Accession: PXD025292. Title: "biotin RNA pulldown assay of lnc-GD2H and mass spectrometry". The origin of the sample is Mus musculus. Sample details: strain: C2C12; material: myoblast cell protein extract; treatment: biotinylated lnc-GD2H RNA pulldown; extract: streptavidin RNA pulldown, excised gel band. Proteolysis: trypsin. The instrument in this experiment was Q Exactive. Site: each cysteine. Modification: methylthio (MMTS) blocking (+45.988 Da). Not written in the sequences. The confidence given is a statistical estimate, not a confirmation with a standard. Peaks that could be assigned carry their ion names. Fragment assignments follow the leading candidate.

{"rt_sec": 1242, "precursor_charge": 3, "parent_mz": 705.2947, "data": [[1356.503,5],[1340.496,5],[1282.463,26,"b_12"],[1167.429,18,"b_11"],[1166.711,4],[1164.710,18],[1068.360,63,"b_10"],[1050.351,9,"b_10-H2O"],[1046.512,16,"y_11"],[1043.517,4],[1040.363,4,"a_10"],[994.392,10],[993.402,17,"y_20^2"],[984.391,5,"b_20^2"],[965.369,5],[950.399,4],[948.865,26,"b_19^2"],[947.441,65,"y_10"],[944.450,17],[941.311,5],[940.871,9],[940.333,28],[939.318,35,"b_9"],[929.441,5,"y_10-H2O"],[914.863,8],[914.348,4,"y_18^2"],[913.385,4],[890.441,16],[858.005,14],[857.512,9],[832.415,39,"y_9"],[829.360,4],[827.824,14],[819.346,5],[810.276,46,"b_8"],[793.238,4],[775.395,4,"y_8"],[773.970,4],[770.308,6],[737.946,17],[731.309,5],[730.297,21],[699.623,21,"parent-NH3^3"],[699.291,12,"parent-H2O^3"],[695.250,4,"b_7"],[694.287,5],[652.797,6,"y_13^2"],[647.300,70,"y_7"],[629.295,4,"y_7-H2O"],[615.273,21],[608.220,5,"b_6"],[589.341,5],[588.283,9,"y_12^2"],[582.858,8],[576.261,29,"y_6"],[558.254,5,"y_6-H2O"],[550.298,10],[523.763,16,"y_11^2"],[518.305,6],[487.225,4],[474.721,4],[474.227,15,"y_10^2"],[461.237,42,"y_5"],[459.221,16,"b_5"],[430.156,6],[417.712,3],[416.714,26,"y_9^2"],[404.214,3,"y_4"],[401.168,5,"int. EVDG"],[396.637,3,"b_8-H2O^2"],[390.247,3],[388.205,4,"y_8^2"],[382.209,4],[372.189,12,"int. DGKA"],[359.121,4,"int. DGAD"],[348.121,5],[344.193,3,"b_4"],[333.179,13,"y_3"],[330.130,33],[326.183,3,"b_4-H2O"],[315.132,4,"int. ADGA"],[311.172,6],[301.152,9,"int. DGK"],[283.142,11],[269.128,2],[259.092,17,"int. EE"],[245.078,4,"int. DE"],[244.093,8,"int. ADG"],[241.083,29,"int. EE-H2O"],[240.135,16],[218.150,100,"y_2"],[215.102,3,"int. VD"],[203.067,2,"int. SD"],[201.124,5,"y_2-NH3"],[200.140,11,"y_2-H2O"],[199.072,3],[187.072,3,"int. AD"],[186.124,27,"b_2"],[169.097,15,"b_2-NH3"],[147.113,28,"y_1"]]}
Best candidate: KGTGDCSDEEVDGKADGADAK
Confidence: near certain
Alternatives: none
Modifications: only the fixed ones | Explained intensity: 71% | Cleavages seen: 20 of 20 | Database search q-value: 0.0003 | Protein: Myosin-9 (Myh9, Q8VDD5) | Measured neutral mass: 2112.862 Da